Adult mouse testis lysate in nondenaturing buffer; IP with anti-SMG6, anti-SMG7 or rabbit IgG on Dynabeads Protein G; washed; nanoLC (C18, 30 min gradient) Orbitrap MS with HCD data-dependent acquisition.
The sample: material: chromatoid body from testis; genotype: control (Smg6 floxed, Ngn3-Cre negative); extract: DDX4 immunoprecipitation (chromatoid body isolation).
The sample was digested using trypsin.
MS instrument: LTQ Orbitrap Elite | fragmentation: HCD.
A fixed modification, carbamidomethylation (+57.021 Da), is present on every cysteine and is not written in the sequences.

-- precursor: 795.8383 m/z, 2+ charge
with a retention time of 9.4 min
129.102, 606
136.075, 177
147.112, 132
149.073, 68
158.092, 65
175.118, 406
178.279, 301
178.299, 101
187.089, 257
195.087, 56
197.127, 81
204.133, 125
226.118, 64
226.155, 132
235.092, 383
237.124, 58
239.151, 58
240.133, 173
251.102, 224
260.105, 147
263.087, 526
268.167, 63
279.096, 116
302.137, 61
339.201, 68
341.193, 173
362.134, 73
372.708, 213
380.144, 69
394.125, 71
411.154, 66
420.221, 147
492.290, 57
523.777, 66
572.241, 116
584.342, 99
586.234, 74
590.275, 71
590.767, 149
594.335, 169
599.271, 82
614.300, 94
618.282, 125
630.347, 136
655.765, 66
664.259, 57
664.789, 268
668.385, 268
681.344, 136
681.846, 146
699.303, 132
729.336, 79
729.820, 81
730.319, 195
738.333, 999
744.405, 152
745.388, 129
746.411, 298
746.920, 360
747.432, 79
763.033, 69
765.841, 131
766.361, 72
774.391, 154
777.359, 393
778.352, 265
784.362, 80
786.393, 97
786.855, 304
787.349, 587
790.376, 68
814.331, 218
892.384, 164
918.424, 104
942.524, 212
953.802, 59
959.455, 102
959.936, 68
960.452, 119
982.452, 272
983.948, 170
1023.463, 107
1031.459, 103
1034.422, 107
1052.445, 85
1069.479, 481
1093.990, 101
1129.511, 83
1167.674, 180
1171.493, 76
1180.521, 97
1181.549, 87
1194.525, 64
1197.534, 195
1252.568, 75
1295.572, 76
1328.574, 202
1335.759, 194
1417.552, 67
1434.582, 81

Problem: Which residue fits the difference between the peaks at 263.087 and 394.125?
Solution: The spacing of 131.038 matches methionine (M), whose residue mass is 131.040.

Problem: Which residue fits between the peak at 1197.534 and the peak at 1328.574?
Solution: The spacing of 131.040 matches methionine (M), whose residue mass is 131.040.

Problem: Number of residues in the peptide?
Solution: 13 residues.

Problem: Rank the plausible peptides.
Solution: MMMQSGESDRQYK
ID confidence: almost certain

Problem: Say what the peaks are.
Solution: 129.102 -> y1-H2O, 263.087 -> b2, 1069.479 -> y9, 235.092 -> a2, 982.452 -> y8, 664.789 -> y11^2, 1328.574 -> y11, 1197.534 -> y10, 730.319 -> y12^2, 136.075 -> immonium Y, 594.335 -> y4, 590.767 -> y10-NH3^2, 420.221 -> y3-H2O, 147.112 -> y1, 1180.521 -> y10-NH3, 1052.445 -> y9-NH3, 599.271 -> y10^2, 590.275 -> y10-H2O^2, 394.125 -> b3

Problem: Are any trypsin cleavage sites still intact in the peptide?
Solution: Missed cleavages: 1; C-terminal to R10.

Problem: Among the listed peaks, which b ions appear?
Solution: b2 and b3.